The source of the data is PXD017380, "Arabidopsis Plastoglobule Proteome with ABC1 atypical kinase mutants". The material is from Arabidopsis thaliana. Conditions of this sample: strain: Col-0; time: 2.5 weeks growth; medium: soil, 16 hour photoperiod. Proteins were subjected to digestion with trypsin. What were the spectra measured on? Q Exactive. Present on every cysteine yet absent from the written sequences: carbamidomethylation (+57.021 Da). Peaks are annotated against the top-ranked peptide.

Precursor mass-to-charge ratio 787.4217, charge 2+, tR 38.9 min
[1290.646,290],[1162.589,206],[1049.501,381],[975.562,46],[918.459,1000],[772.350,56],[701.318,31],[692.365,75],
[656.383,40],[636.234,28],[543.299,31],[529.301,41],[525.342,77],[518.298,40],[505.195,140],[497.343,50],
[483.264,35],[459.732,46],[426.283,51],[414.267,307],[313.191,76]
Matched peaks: {"y5": 529.301, "y6": 692.365, "y8": 918.459, "y8(2+)": 459.732, "y9": 1049.501, "y10": 1162.589, "y12": 1290.646, "b6": 525.342, "b7": 656.383, "a6": 497.343, "PEYD internal": 505.195, "PEYDPV internal": 701.318}
Interpretation: ALVGALMPEYDPVAK
Certainty: confident
Modified residues: none | Elemental formula: C72H116N16O21S | Monoisotopic mass: 1572.8222 Da | Backbone bonds with an ion: 6 of 14 | Specificity: one end was not made by the enzyme | Order not shown by the fragments: A1-V3, G4-A5, P8-E9, D11-K15